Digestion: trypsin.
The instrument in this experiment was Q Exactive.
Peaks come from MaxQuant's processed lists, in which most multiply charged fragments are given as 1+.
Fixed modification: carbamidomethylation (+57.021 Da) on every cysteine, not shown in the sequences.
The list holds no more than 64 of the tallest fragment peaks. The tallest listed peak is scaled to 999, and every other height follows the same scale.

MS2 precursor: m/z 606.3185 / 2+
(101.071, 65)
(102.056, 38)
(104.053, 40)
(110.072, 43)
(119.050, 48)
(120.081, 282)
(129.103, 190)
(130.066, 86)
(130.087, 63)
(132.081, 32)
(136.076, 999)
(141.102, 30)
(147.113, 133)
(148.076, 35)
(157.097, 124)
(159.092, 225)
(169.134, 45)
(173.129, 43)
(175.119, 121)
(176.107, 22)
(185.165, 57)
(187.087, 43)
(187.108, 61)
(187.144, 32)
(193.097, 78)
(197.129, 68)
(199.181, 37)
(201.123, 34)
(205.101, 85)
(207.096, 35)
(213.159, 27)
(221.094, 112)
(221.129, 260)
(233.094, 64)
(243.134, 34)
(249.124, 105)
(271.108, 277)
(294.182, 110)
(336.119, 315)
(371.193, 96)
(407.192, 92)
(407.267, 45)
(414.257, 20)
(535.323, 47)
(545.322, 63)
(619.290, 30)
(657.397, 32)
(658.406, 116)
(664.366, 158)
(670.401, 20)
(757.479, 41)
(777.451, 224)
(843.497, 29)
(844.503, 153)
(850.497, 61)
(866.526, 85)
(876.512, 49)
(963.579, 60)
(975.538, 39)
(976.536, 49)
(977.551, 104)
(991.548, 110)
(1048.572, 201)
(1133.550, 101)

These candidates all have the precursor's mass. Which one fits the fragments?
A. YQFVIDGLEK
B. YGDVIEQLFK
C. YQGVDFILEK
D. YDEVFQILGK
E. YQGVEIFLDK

YGDVIEQLFK, candidate B. A count of matched b and y ions gives 2 for A, 11 for B, 2 for C, 2 for D and 2 for E.

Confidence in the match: 0.99
Fragment matches: imm. Q = 101.071 | imm. E = 102.056 | imm. F = 120.081 | y1-H2O = 129.103 | y1-NH3 = 130.087 | imm. Y = 136.076 | y1 = 147.113 | VI-CO internal = 185.165 | a2 = 193.097 | VI internal = 213.159 | b2 = 221.094 | IE internal = 243.134 | y2 = 294.182 | b3 = 336.119 | IEQ internal = 371.193 | y3 = 407.267 | y4 = 535.323 | y5 = 664.366 | y6 = 777.451 | y7 = 876.512 | y8 = 991.548 | y9 = 1048.572